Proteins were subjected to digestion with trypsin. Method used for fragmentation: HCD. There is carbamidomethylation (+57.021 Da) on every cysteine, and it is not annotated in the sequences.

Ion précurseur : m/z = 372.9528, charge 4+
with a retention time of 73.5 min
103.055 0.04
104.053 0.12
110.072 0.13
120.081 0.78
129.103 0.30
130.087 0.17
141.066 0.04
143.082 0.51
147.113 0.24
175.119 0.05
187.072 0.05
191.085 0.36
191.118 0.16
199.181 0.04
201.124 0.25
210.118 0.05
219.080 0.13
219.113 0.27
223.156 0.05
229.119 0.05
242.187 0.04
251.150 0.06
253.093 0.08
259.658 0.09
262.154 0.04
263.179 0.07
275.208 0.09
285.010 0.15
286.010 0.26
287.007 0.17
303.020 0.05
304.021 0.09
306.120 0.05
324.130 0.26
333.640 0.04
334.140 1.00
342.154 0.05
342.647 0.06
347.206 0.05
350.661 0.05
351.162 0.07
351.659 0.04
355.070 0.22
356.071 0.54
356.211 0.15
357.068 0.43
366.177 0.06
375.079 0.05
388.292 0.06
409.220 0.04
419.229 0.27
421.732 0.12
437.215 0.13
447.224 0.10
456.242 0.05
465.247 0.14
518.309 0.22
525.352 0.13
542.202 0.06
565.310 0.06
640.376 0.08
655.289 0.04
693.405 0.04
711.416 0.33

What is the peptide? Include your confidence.
FADILSMADHLKK
Match probability: 99%

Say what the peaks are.
104.05 is immonium M | 110.07 is immonium H | 120.08 is immonium F | 129.10 is y1-H2O | 130.09 is y1-NH3 | 147.11 is y1 | 187.07 is AD internal | 191.09 is SM-CO internal | 191.12 is a2 | 201.12 is LS internal | 219.08 is SM internal | 219.11 is b2 | 223.16 is HL-CO internal | 229.12 is DI internal | 242.19 is LK internal | 251.15 is HL internal | 253.09 is DH internal | 263.18 is y4^2 | 275.21 is y2 | 324.13 is ADH internal | 334.14 is b3 | 347.21 is y6-H2O^2 | 356.21 is y6^2 | 366.18 is DHL internal | 388.29 is y3 | 419.23 is a4 | 421.73 is y7^2 | 437.22 is ADHL internal | 447.22 is b4 | 456.24 is y8-H2O^2 | 465.25 is y8^2 | 525.35 is y4 | 640.38 is y5 | 693.41 is y6-H2O | 711.42 is y6

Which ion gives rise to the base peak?
m/z 334.140 is assigned as b3, that is, the first 3 residues (FAD), charge 1+.

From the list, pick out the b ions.
b2, b3 and b4.

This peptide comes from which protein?
F-box only protein 30 (FBXO30, Q8TB52), residues 694 to 706.

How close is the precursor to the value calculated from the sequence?
The theoretical value, m/z 372.9524, yields a relative error of +1.0 ppm.